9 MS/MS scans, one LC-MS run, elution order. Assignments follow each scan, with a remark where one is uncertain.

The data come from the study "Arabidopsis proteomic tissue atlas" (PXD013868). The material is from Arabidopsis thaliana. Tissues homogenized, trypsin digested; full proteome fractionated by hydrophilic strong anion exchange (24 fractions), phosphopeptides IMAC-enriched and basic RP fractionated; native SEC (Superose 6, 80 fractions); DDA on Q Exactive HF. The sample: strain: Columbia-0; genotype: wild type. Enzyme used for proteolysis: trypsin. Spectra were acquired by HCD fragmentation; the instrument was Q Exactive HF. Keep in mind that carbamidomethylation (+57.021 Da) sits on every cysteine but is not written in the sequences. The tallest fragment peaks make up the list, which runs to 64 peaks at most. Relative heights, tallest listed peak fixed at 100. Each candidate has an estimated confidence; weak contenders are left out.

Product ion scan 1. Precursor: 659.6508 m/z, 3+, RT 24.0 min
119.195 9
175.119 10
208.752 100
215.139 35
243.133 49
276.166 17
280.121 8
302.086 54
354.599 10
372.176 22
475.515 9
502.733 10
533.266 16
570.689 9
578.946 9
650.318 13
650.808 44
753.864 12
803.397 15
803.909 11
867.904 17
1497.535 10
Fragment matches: {"175.119": "y1 +R", "276.166": "y2 +T", "533.266": "y5 +AGE", "753.864": "y13^2", "803.397": "y14^2 +V", "867.904": "y15^2 +E", "243.133": "b2 +LE", "372.176": "b3 +E", "215.139": "a2"}
Rank 1: LEEVSEKKENEEAGETR
Chance of being right: 90%
Next best: none found
Chemical formula: C80H133N23O35; Monoisotopic mass: 1975.9334 Da; Share of listed intensity explained: 39%; Residues whose order the peaks leave open: L1-E2, S5-E12, A13-E15

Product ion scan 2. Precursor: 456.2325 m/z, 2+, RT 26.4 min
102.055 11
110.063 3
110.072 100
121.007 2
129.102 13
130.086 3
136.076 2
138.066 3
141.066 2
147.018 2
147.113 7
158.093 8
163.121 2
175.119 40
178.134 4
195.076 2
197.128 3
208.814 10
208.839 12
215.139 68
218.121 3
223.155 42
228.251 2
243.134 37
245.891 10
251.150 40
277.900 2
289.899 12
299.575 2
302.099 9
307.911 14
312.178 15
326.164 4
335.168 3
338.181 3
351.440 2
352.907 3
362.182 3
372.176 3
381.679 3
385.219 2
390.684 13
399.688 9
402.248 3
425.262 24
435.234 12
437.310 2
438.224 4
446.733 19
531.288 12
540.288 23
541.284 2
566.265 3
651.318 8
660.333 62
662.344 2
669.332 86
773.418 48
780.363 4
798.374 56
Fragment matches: {"175.119": "y1 +R", "312.178": "y2 +H", "425.262": "y3 +L", "540.288": "y4 +D", "669.332": "y5 +E", "335.168": "y5^2", "798.374": "y6 +E", "399.688": "y6^2", "243.134": "b2 +LE", "372.176": "b3 +E", "158.093": "y1-NH3", "651.318": "y5-H2O", "326.164": "y5-H2O^2", "780.363": "y6-H2O", "390.684": "y6-H2O^2", "215.139": "a2", "223.155": "int. LH-CO", "251.150": "int. LH", "102.055": "Imm-E", "110.072": "Imm-H"}
Rank 1: LEEDLHR
Chance of being right: 90%
Next best: none found
Chemical formula: C38H62N12O14; Monoisotopic mass: 910.4508 Da; Share of listed intensity explained: 65%; Residues whose order the peaks leave open: none

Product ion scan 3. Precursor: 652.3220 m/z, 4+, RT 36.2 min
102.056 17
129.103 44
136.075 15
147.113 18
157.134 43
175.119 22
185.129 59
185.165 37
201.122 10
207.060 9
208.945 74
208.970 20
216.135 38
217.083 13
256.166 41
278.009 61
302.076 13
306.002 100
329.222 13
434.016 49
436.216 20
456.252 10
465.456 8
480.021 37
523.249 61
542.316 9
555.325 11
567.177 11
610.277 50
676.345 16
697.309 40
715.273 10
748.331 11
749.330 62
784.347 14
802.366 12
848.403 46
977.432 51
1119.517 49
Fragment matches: no ion series assigned
Rank 1: unknown

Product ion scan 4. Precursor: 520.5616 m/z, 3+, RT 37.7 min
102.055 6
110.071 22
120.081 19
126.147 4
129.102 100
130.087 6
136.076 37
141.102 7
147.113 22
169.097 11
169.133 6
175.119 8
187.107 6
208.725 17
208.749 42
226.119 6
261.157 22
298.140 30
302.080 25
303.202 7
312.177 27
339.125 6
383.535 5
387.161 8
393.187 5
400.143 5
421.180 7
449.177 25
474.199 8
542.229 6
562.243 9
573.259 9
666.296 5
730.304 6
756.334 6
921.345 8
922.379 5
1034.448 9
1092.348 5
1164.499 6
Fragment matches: no ion series assigned
Rank 1: no confident match

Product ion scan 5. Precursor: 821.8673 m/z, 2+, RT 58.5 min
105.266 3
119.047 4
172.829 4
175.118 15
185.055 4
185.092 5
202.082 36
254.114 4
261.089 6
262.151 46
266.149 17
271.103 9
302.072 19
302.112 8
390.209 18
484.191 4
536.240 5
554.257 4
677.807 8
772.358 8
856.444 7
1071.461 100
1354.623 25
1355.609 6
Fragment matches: {"772.358": "y6", "1071.461": "y9 +PSD", "536.240": "y9^2", "1354.623": "y12 +PSV", "677.807": "y12^2", "202.082": "b2 +NS", "185.055": "b2-NH3", "271.103": "b3-H2O", "554.257": "b6-H2O", "185.092": "int. SP"}
Rank 1: NSSPSVPSDEDYAFK
Chance of being right: 85%
Next best: something unlisted, 15%
Chemical formula: C71H103N17O28; Monoisotopic mass: 1641.7158 Da; Share of listed intensity explained: 56%; Residues whose order the peaks leave open: N1-S2, P4-V6, P7-D9, E10-K15

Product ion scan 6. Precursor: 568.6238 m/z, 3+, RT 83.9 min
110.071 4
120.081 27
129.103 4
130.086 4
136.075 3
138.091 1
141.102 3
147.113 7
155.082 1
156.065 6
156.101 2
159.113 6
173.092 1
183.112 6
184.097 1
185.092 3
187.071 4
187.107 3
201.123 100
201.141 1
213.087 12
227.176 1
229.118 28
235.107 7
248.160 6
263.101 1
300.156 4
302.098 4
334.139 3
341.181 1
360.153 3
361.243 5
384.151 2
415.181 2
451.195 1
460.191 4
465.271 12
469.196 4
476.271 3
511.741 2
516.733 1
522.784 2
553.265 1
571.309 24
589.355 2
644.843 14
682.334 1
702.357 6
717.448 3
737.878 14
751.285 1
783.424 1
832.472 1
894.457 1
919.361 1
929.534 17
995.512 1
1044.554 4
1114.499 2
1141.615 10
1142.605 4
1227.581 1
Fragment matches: no ion series assigned
Rank 1: unassigned
A peptide near this m/z would explain some peaks: DLADFPDPDKIDLTK (3+), giving y1 147.113, b2 229.118, y2 248.160, b3 300.156, y3 361.243, b4 415.181, y4 476.271, y5 589.355, y6 717.448, y7 832.472, y8 929.534, y9 1044.554, b10 1114.499, y10 1141.615

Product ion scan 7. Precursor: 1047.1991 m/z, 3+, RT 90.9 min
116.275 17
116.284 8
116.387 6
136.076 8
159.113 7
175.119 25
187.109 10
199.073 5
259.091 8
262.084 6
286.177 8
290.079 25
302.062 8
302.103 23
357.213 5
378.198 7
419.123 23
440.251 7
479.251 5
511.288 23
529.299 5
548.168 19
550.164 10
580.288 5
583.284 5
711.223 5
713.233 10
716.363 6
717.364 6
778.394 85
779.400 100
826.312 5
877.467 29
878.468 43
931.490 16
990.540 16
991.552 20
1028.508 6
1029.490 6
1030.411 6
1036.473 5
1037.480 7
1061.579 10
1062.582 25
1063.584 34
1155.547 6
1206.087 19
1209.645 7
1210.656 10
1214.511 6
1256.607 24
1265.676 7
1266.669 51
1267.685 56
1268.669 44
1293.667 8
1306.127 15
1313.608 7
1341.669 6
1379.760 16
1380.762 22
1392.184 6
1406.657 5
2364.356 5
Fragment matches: {"175.119": "y1 +R", "1293.667": "y11", "1155.547": "y21^2", "1206.087": "y22^2 +T", "1256.607": "y23^2 +T", "1306.127": "y24^2 +V", "1341.669": "y25^2 +A", "1392.184": "y26^2 +T", "187.109": "b2 +SV", "286.177": "b3 +V", "357.213": "b4 +A", "529.299": "b6 +TA", "440.251": "b5-H2O", "511.288": "b6-H2O", "1028.508": "b11-H2O", "159.113": "a2"}
Rank 1: SVVATAVTTDTSGIEVDTVTEAELKENGFR
Chance of being right: 90%
Next best: none found
Chemical formula: C133H219N35O52; Monoisotopic mass: 3138.5568 Da; Share of listed intensity explained: 17%; Residues whose order the peaks leave open: S1-V2, D10-V19, T20-F29

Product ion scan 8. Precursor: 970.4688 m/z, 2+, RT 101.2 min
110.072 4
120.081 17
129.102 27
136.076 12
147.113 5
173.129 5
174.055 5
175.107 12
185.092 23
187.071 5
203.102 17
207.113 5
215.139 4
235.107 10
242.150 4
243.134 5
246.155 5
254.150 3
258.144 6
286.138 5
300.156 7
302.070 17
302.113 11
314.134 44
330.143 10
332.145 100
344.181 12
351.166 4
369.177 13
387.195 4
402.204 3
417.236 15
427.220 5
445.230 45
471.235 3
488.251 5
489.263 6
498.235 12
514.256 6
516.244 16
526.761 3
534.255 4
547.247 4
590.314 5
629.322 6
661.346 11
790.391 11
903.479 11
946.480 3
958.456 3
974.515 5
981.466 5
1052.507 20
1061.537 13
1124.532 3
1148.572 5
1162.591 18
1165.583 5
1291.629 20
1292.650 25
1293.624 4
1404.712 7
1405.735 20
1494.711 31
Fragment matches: no ion series assigned
Rank 1: unassigned
A peptide near this m/z would explain some peaks: EGLSFLETSALEATNVEK (2+), giving y1 147.113, b2 187.071, b3 300.156, b5 534.255, y5 590.314, y7 790.391, y8 903.479, y9 974.515, y11 1162.591

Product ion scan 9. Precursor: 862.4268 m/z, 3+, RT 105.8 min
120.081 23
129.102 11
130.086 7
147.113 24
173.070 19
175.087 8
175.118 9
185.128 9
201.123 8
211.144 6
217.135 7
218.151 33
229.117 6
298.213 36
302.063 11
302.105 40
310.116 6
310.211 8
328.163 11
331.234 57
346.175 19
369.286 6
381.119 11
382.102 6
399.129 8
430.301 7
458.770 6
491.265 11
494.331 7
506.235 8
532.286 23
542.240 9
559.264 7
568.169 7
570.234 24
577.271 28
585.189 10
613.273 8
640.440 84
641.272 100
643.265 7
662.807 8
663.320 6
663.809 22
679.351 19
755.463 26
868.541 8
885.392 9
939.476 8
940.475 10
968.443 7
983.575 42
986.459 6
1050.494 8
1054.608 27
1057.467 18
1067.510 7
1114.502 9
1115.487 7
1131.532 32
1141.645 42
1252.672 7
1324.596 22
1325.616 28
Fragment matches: no ion series assigned
Rank 1: not identified